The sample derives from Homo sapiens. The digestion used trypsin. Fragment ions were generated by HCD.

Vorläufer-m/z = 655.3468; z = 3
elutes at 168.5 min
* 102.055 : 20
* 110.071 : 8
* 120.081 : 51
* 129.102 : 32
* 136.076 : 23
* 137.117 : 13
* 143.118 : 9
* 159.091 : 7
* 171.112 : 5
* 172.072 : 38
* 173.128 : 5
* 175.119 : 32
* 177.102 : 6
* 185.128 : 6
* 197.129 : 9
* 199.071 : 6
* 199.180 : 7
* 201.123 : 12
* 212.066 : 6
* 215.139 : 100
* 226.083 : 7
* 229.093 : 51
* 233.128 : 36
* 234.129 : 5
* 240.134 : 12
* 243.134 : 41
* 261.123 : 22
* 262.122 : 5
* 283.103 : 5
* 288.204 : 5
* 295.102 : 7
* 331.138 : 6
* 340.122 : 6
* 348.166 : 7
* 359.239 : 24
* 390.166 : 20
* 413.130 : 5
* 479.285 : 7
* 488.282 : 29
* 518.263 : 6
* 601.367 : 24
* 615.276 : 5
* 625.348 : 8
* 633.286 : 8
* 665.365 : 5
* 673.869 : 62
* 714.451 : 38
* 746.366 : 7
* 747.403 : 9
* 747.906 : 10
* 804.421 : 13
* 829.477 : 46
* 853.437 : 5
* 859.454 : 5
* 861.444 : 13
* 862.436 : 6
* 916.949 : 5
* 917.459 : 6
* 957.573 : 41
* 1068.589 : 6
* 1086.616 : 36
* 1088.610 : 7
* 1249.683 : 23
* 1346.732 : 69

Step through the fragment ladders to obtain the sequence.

A precursor at m/z 655.3468 with charge 3+ means a neutral mass of 1963.019 Da.

y series, C-terminal end first, starting from the mass of water plus a proton (19.018):
y1 175.119: +156.101 = R
y2 288.204: +113.085 = L/I
y3 359.239: +71.035 = A
y4 488.282: +129.043 = E
y5 601.367: +113.085 = L/I
y6 714.451: +113.084 = L/I
y7 829.477: +115.026 = D
y8 957.573: +128.096 = K
y9 1086.616: +129.043 = E
y10 1249.683: +163.067 = Y
y11 1346.732: +97.049 = P
Beyond the last y ion, up to the whole peptide (MH+): 617.29 = an unresolved gap

These singly charged ions give only part of the sequence: [617.29]PYEKDLLEALR. Each L may be isoleucine.

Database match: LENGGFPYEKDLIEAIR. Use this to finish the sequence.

617.29: LENGGF, 617.281 by calculation
Total: 1963.005 Da calculated, 1963.019 Da from the precursor.

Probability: 99%
Assigned peaks: y(1) +R = 175.119, y(2) +I = 288.204, y(3) +A = 359.239, y(4) +E = 488.282, y(5) +I = 601.367, y(6) +L = 714.451, y(7) +D = 829.477, y(8) +K = 957.573, y(8)^2 = 479.285, y(9) +E = 1086.616, y(10) +Y = 1249.683, y(10)^2 = 625.348, y(11) +P = 1346.732, y(11)^2 = 673.869, y(12)^2 +F = 747.403, y(14)^2 +GG = 804.421, y(15)^2 +N = 861.444, b(2) +LE = 243.134, y(16)-17^2 = 917.459, a(2) = 215.139, int. NG = 172.072, int. AI = 185.128, int. NGG = 229.093, int. PY-28 = 233.128, int. PY = 261.123, int. PYE = 390.166, int. PYEK = 518.263, int. PYEKD = 633.286, imm. E = 102.055, imm. F = 120.081, imm. Y = 136.076, y(12)^2 13C = 747.906